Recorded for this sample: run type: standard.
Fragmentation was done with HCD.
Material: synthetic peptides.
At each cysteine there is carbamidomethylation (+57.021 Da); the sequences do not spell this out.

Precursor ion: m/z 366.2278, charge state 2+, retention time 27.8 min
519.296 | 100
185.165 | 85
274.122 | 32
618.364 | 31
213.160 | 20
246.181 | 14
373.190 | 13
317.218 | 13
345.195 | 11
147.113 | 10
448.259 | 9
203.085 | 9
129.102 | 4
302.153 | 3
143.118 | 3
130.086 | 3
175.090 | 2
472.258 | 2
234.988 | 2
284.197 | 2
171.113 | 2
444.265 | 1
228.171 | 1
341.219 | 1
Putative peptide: LVAMAVK
Reliability: 99%
PTMs: none
Molecular formula: C33H62N8O8S
Calculated monoisotopic mass: 730.4411 Da
Matched intensity: 95%
Bond coverage: 6 of 6
Neutral mass: 730.441 Da
Marked peaks:
519.296 | 100 = y5
185.165 | 85 = a2
274.122 | 32 = internal-AMA
618.364 | 31 = y6
213.160 | 20 = b2
246.181 | 14 = y2
373.190 | 13 = internal-VAMA
317.218 | 13 = y3
345.195 | 11 = ?
147.113 | 10 = y1
448.259 | 9 = y4
203.085 | 9 = internal-AM
129.102 | 4 = y1-H2O
302.153 | 3 = internal-VAM
143.118 | 3 = internal-VA-CO
130.086 | 3 = y1-NH3
175.090 | 2 = internal-AM-CO
472.258 | 2 = ?
234.988 | 2 = ?
284.197 | 2 = b3
171.113 | 2 = internal-VA
444.265 | 1 = ?
228.171 | 1 = y2-H2O
341.219 | 1 = ?